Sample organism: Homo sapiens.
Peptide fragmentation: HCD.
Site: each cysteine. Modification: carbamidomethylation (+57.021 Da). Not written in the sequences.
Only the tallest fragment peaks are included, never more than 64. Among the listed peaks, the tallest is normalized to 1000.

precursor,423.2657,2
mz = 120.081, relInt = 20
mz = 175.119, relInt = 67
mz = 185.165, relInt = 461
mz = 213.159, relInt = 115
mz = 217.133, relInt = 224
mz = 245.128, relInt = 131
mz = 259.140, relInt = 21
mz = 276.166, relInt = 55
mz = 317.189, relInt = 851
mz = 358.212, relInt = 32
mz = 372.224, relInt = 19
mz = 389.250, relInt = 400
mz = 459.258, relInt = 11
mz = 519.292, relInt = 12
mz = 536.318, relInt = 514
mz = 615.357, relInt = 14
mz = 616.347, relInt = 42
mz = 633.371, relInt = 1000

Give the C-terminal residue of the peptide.
Arginine [R].

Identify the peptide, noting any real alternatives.
LVPFLTR (99%)

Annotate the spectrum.
120.081 [immonium F] | 175.119 [y1] | 185.165 [a2] | 213.159 [b2] | 217.133 [internal-PF-CO] | 245.128 [internal-PF] | 259.140 [y2-NH3] | 276.166 [y2] | 317.189 [y5++] | 358.212 [y6-NH3++] | 372.224 [y3-NH3] | 389.250 [y3] | 459.258 [internal-PFLT] | 519.292 [y4-NH3] | 536.318 [y4] | 615.357 [y5-H2O] | 616.347 [y5-NH3] | 633.371 [y5]

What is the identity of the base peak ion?
Ion y5 is the peak at m/z 633.371: the last 5 residues (PFLTR), charge 1+.